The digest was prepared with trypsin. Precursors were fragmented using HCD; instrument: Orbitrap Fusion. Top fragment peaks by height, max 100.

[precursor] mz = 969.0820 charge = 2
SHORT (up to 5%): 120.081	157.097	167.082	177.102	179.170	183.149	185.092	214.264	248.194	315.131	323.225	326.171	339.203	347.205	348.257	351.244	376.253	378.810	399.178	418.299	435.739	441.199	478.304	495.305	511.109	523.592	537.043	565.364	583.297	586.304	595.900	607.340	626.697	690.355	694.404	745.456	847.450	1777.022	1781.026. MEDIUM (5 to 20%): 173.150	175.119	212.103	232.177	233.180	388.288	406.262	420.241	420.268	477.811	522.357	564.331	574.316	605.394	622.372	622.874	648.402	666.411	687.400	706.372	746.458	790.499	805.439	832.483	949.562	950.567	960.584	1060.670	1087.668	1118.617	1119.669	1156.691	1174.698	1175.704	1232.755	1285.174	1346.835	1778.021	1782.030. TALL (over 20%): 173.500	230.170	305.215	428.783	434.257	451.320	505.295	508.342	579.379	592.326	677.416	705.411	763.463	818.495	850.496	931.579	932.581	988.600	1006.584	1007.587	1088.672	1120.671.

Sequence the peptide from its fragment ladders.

At charge 2+, a precursor m/z of 969.0820 gives a neutral mass of 1936.149 Da.

y ladder from the C-terminus, baseline water + proton = 19.018:
y1 451.320: +432.302 = K(+304.21)
y2 508.342: +57.022 = G
y3 579.379: +71.037 = A
y4 666.411: +87.032 = S
y5 763.463: +97.052 = P
y6 850.496: +87.033 = S
y7 949.562: +99.066 = V
y8 1006.584: +57.022 = G
y9 1119.669: +113.085 = L/I
y10 1232.755: +113.086 = L/I
Delta mass, final y ion to intact peptide (MH+): 704.40 = a gap that this step does not resolve

We read the b series from the N-terminus, starting from a proton (1.007):
b1 434.257: +433.250 = E with the terminal +304.21
b2 505.295: +71.038 = A
b3 592.326: +87.031 = S
b4 705.411: +113.085 = L/I
b5 818.495: +113.084 = L/I
b6 931.579: +113.084 = L/I
b7 988.600: +57.021 = G
b8 1087.668: +99.068 = V
b9 1174.698: +87.030 = S

The match is [TMTpro]-EASLILGVSPSAGK[TMTpro] (calculated mass 1936.149 Da). Note that the steps do not separate L from I.

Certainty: secure
What each peak is:
y1	451.320
y2	508.342
y3	579.379
y4	666.411
y5	763.463
y6	850.496
y7	949.562
y8	1006.584
y9	1119.669
y10	1232.755
b1	434.257
b2	505.295
b3	592.326
b4	705.411
b5	818.495
b6	931.579
b7	988.600
b8	1087.668
b9	1174.698
y4-H2O	648.402
y5-H2O	745.456
y6-H2O	832.483
b3-H2O	574.316
b4-H2O	687.400
b9-H2O	1156.691
a1	406.262
a3	564.331
a4	677.416
a5	790.499
GV internal	157.097
SP-H2O internal	167.082
SP internal	185.092
intact tag	305.215
y7 isotope	950.567
y8 isotope	1007.587
y9 isotope	1120.671